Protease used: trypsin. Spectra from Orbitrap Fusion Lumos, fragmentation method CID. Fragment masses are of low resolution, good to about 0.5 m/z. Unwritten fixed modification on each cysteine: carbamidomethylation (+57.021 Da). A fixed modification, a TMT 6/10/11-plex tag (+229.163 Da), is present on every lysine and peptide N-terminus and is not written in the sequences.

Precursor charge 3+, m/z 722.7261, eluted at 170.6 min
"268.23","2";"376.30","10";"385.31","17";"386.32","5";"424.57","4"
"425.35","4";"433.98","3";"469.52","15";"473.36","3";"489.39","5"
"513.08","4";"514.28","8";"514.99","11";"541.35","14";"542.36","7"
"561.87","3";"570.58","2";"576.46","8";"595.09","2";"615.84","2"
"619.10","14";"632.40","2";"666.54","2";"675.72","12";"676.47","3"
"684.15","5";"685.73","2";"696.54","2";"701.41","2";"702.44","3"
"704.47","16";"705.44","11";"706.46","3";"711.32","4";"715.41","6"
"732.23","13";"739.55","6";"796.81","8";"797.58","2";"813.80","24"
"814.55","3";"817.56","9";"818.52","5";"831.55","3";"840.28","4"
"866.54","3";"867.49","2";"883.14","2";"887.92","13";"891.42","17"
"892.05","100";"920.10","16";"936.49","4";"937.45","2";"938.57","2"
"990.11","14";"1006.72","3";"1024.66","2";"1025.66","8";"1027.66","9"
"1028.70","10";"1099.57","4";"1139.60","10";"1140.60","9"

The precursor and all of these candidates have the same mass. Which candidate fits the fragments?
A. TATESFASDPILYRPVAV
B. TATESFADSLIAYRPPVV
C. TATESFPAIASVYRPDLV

It is A, TATESFASDPILYRPVAV.

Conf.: 0.99
Annotated peaks: y4 = 385.31, y5 = 541.35, y6 = 704.47, y7 = 817.56, y9 = 1027.66, y9++ = 514.28, b4 = 632.40, b6 = 866.54, b7++ = 469.52, b8 = 1024.66, b9 = 1139.60, b10++ = 619.10, b11++ = 675.72, b12++ = 732.23, b13++ = 813.80, b14++ = 891.42, b5-H2O = 701.41, b11-H2O++ = 666.54, y4 isotope = 386.32, y7 isotope = 818.52, b6 isotope = 867.49, b9 isotope = 1140.60